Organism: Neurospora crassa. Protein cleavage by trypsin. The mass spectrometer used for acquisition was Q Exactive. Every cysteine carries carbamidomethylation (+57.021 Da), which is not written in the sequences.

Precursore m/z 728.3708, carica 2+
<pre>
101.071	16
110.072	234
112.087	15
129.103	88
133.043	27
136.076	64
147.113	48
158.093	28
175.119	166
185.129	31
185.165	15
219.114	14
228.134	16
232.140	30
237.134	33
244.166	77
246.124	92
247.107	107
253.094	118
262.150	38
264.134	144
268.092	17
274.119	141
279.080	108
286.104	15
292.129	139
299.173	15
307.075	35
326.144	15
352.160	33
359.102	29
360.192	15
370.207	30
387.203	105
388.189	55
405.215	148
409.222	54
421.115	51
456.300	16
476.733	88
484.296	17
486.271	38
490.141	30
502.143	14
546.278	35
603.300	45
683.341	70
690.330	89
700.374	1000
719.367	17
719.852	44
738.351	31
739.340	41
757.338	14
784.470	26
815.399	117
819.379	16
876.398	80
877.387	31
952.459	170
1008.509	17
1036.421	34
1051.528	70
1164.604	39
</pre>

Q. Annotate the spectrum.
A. 175.119 [y(1) +R], 700.374 [y(6)], 815.399 [y(7) +D], 952.459 [y(8) +H], 476.733 [y(8)^2+], 1051.528 [y(9) +V], 1164.604 [y(10) +L], 292.129 [b(2) +QY], 405.215 [b(3) +L], 158.093 [y(1)-17], 683.341 [y(6)-17], 274.119 [b(2)-18], 387.203 [b(3)-18], 388.189 [b(3)-17], 486.271 [b(4)-18], 738.351 [b(6)-18], 739.340 [b(6)-17], 101.071 [a(1)], 264.134 [a(2)], 719.367 [p-18^2+], 719.852 [p-17^2+], 237.134 [VH internal], 253.094 [HD internal], 326.144 [PNN internal], 352.160 [VHD internal], 110.072 [immonium H], 112.087 [immonium R-17], 136.076 [immonium Y]

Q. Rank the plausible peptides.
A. QYLVHDPNNSLR, probability 99%